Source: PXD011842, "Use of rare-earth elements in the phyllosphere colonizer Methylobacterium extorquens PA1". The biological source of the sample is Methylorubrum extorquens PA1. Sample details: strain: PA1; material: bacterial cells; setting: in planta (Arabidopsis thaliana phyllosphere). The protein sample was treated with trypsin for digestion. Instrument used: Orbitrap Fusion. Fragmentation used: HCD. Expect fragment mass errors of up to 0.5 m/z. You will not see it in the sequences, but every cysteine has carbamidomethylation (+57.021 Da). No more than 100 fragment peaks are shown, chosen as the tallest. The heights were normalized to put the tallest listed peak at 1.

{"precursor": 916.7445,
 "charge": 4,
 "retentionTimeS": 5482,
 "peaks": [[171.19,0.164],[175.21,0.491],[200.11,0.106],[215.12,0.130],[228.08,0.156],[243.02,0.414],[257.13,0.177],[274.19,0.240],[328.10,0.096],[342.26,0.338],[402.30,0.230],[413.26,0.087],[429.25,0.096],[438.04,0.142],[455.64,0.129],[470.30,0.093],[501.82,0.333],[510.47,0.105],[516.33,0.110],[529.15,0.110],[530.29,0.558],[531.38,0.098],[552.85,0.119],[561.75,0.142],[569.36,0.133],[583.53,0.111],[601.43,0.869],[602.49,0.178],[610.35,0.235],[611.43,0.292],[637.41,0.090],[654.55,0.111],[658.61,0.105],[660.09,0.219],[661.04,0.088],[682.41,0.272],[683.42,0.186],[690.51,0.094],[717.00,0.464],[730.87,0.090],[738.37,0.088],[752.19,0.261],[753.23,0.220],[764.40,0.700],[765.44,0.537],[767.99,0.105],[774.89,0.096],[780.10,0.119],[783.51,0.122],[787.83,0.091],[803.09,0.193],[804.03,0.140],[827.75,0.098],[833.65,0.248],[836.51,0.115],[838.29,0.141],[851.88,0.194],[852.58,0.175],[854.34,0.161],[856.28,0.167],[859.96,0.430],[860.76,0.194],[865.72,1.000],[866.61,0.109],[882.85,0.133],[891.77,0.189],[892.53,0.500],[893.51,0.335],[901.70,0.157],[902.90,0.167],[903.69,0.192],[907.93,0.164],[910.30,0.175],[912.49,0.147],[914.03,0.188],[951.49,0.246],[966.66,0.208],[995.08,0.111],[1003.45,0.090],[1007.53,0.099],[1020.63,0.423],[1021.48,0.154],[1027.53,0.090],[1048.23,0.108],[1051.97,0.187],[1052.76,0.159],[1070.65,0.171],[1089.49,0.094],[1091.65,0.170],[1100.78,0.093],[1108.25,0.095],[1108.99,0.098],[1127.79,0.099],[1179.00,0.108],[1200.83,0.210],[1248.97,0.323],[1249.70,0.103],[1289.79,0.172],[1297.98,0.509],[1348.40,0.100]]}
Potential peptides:
  IEVVQLTSVTPPPEVRPAFIDVNAAQQYAQQVR, confident
Monoisotopic mass: 3662.9420 Da
Intensity explained: 40%
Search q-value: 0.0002
Observed mass: 3662.949 Da
Fragment assignments: 175.21 -> y1+, 274.19 -> y2+, 342.26 -> b3+, 402.30 -> y3+, 530.29 -> y4+, 531.38 -> y4+ iso1, 569.36 -> b5+, 601.43 -> y5+, 602.49 -> y5+ iso1, 682.41 -> b6+, 764.40 -> y6+, 783.51 -> b7+, 865.72 -> y23+++, 892.53 -> y7+, 893.51 -> y7+ iso1, 1020.63 -> y8+, 1021.48 -> y8+ iso1, 1070.65 -> b10+, 1091.65 -> y9+, 1200.83 -> y21++, 1248.97 -> y22++, 1297.98 -> y23++, 1348.40 -> y24++